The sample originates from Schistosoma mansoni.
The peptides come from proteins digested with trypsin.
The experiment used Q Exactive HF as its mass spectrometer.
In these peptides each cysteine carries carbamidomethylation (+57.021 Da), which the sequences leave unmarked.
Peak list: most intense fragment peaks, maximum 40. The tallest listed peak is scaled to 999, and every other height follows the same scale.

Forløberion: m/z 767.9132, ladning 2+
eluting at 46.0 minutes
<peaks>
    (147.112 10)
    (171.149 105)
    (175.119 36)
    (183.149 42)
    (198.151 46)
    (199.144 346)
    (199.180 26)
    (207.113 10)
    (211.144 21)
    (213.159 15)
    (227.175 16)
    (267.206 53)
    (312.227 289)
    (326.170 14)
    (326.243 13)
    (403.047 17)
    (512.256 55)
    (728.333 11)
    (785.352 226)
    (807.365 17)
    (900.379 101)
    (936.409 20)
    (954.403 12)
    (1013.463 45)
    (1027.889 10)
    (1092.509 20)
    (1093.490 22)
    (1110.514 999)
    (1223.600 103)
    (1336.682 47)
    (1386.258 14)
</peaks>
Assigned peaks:
mz,ion
171.149,a2
175.119,y1
183.149,int(LP-CO)
199.144,b2
199.180,int(LL-CO)
211.144,int(LP)
213.159,int(VL)
227.175,int(LL)
312.227,b3
326.170,int(PID)
326.243,int(VLL)
512.256,y4
728.333,y6
785.352,y7
900.379,y8
1013.463,y9
1092.509,y10-H2O
1093.490,y10-NH3
1110.514,y10
1223.600,y11
1336.682,y12
Match: VVLLPIDGSEHAER
Assignment confidence: very strong, 99%
Runners-up: none in contention
Mods: none
Monoisotopic mass: 1533.8151 Da
Precursor mass error: -2.1 ppm
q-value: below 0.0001
Protein match: Smp_202690 (A0A3Q0KV25)
Order taken from the database: S9-E10, H11-E13